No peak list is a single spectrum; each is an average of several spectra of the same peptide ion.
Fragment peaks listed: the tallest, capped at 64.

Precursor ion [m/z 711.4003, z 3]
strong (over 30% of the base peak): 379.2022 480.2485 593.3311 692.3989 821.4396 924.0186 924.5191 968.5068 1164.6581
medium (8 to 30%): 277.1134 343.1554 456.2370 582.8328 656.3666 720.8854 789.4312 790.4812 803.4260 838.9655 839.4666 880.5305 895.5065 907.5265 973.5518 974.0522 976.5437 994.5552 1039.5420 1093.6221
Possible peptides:
1. DAVGLVRPVSVAFEVITGFR (high)
Modifications: none
Chemical formula: C98H158N26O27
Share of listed intensity explained: 97%
Protein: Cysteine proteinase 2 (CCP2, Q10717)
Residues: 267-286
Species: Zea mays
Order taken from the database: D1-A2, R7-V9, G18-R20
Peak assignments:
924.5191,y17++ isotope
593.3311,y5+
692.3989,y6+
924.0186,y17++
821.4396,y7+
480.2485,y4+
968.5068,y8+
1164.6581,b12+
379.2022,y3+
839.4666,y15++ isotope
1039.5420,y9+
974.0522,y18++ isotope
582.8328,b12++
838.9655,y15++
1093.6221,b11+
994.5552,b10+
720.8854,b14++
973.5518,y18++
456.2370,b5+
895.5065,y16++
907.5265,b9+
343.1554,b4+
277.1134,int(FE)
976.5437,b10-H2O+
789.4312,y14++
656.3666,b13++
803.4260,y7-H2O+

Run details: The sample analysed here came from Zea mays. The data were collected using CID fragmentation.